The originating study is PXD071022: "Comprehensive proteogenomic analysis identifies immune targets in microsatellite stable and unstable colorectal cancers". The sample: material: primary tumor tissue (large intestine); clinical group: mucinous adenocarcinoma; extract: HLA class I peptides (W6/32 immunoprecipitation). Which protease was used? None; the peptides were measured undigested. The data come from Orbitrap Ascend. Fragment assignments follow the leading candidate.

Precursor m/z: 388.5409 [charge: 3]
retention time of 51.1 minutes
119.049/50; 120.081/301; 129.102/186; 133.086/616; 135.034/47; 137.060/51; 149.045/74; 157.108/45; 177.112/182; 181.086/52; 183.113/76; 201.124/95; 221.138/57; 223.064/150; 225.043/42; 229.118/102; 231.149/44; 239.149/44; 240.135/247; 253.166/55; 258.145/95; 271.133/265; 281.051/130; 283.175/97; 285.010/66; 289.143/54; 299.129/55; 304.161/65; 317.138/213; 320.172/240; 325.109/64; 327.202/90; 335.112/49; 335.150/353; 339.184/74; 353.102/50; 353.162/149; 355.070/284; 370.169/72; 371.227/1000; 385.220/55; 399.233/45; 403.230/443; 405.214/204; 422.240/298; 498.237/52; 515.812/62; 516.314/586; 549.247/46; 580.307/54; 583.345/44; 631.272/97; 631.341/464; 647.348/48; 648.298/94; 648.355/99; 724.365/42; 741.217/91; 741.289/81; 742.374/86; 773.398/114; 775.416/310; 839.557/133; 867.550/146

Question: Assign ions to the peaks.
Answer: 516.314 [y4]; 631.341 [y5]; 403.230 [y3]; 120.081 [immonium F]; 240.135 [b2-H2O]; 405.214 [b3]; 229.118 [y2-H2O]; 631.272 [b5-NH3]; 258.145 [b2]; 648.298 [b5]; 742.374 [y6-NH3]; 385.220 [y3-H2O]; 399.233 [internal LRE]

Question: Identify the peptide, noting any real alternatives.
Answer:
* KEFQDLREV (confident, 99%)

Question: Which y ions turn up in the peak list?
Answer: y3, y4 and y5.

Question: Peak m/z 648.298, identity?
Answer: Identity of m/z 648.298: b5 - the first 5 residues (KEFQD), charge 1+.

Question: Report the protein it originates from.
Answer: mRNA export factor GLE1 (GLE1, Q53GS7), residues 182 to 190.

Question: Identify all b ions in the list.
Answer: b2, b3 and b5.